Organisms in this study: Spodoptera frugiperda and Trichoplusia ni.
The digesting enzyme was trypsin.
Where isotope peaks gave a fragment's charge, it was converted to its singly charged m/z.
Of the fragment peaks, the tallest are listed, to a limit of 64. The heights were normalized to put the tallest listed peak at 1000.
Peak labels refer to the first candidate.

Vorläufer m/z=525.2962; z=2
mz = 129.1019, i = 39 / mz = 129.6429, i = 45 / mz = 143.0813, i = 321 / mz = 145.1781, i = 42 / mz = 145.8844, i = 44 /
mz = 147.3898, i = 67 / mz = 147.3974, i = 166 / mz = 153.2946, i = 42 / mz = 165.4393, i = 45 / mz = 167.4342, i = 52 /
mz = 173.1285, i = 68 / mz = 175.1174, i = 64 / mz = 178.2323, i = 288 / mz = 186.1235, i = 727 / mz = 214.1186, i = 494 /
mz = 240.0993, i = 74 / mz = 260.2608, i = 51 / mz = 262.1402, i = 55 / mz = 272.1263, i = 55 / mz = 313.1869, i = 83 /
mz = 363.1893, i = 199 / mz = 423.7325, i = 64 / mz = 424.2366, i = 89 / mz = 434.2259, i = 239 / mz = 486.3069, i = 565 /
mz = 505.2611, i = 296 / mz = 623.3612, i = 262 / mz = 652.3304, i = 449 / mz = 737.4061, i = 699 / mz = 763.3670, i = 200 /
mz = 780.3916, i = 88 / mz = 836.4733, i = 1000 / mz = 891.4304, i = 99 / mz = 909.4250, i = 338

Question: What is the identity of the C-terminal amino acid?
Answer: Arginine, symbol R.

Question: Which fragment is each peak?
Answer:
175.1174: y1 +R
486.3069: y4 +PLT
623.3612: y5 +H
737.4061: y6 +N
836.4733: y7 +V
214.1186: b2 +NV
313.1869: b3 +V
186.1235: a2

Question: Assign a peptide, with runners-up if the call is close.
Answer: NVVNHPLTR
Certainty: 0.99

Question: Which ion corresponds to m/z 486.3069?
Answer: Ion y4 is the peak at m/z 486.3069: the last 4 residues (PLTR), charge 1+.

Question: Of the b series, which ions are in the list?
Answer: b2 and b3.

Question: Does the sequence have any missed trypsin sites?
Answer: No.